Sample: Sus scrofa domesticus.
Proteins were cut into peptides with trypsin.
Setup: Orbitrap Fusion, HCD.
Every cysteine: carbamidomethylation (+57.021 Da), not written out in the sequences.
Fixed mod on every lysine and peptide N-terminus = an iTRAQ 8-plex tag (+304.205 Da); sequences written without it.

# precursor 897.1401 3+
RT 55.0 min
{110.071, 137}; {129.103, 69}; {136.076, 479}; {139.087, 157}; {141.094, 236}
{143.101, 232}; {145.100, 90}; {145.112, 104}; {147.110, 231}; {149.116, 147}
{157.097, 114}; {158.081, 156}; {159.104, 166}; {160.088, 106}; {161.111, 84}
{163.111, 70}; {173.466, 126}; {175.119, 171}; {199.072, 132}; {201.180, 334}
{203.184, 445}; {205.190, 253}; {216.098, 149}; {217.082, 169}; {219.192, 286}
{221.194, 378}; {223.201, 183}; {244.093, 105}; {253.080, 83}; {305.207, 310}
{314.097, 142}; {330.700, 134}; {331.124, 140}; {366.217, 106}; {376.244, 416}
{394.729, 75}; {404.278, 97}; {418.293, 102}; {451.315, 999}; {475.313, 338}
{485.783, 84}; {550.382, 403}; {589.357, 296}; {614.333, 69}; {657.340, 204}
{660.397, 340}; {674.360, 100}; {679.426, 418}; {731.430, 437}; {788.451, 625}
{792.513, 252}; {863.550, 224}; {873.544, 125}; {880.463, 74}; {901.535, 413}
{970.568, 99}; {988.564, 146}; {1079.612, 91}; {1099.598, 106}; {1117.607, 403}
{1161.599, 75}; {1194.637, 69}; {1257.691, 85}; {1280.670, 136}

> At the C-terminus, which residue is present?
Lysine, written K.

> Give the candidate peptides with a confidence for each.
AVNAAGLSEYSQDSEAIEVK, 0.99

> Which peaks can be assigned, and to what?
Y immonium (136.076); int SE-H2O (199.072); int SQ (216.098); int SE (217.082); int QD (244.093); int SQD (331.124); b(1)+ (376.244); y(1)+ (451.315); b(2)+ (475.313); y(2)+ (550.382); b(3)+ (589.357); b(4)+ (660.397); y(3)+ (679.426); b(5)+ (731.430); b(6)+ (788.451); y(4)+ (792.513); y(5)+ (863.550); a(7)+ (873.544); b(7)+ (901.535); b(8)+ (988.564); y(7)+ (1079.612); b(9)-H2O+ (1099.598); b(9)+ (1117.607); y(8)+ (1194.637); b(10)+ (1280.670)

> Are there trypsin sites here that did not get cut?
The peptide contains none.